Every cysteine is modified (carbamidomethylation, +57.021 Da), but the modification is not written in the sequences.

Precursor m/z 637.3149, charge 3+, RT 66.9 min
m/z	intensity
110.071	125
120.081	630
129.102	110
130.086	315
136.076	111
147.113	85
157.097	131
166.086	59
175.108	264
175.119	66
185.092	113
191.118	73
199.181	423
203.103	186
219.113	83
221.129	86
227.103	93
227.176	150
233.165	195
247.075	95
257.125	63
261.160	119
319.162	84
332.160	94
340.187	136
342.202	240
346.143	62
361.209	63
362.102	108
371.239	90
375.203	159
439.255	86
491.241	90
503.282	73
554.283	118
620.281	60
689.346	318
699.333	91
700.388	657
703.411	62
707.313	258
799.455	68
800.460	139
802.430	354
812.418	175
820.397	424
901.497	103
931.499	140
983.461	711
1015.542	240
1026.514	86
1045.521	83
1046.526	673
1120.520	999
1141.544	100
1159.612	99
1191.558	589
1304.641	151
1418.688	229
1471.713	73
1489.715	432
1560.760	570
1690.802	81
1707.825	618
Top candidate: TTFAANLAHYLSEQGMR
Reliability: almost certain, 99%
Could also be: none
Mods: none
Matched intensity: 52%
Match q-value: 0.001
Order taken from the database: Q14-M16
Labelled peaks:
* 175.12 = y(1) +R
* 491.24 = y(4) +QGM
* 620.28 = y(5) +E
* 707.31 = y(6) +S
* 820.40 = y(7) +L
* 983.46 = y(8) +Y
* 1120.52 = y(9) +H
* 1191.56 = y(10) +A
* 1304.64 = y(11) +L
* 1418.69 = y(12) +N
* 1489.72 = y(13) +A
* 1560.76 = y(14) +A
* 1707.83 = y(15) +F
* 203.10 = b(2) +TT
* 1471.71 = y(13)-H2O
* 1690.80 = y(15)-NH3
* 185.09 = b(2)-H2O
* 332.16 = b(3)-H2O
* 175.11 = a(2)
* 191.12 = int FA-CO
* 219.11 = int FA
* 257.13 = int AAN
* 110.07 = imm(H)
* 120.08 = imm(F)
* 136.08 = imm(Y)
Further peaks fit a co-eluting peptide: LLDMVPEIVDK/2 at m/z 636.35, with y(1) 147.11, b(2) 227.18, b(3) 342.20, y(3) 361.21, y(6) 700.39, y(7) 799.46, y(9) 1045.52

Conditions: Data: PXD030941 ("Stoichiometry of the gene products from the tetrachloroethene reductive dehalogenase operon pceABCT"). Proteolytic enzyme: trypsin. The instrument used was Orbitrap Exploris 480.